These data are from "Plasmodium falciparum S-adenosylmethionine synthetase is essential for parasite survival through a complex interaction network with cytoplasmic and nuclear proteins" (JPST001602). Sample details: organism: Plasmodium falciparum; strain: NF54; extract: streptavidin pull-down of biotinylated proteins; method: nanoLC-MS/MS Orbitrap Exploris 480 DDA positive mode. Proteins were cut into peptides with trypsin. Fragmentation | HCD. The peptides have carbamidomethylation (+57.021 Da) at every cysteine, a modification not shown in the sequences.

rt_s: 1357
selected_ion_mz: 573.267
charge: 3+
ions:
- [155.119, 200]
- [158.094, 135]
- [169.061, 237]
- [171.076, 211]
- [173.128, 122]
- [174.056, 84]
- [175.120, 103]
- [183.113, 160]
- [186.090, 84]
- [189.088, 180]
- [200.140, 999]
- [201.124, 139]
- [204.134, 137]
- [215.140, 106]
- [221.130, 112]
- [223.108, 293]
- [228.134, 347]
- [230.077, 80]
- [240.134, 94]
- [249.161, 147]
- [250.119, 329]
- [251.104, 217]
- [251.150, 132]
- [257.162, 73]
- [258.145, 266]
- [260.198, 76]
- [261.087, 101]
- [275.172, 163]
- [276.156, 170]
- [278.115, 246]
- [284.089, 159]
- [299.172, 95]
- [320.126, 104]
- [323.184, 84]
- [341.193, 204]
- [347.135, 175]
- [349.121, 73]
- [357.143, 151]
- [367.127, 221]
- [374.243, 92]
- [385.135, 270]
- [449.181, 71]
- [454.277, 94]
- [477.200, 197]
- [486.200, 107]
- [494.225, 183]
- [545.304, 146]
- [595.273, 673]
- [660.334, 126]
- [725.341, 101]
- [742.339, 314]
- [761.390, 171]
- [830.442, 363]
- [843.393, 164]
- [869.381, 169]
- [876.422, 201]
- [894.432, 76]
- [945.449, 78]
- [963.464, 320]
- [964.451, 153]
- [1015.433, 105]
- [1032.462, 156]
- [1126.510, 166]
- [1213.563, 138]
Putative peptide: NINYSYSN[Deamidated]GSYLHGK
Confidence: confident
Chemical formula: C76H108N20O26 | Bonds covered: 7 of 14 | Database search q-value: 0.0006 | Observed mass: 1716.779 Da | Order not fixed by the main ion series: N1-I2, N3-S5, Y6-S7, G9-Y11, G14-K15
Ions assigned:
  200.140 a2
  204.134 y2
  228.134 b2
  323.184 y3-H2O
  341.193 y3
  454.277 y4
  761.390 y7
  876.422 y8
  945.449 y9-H2O
  1126.510 y10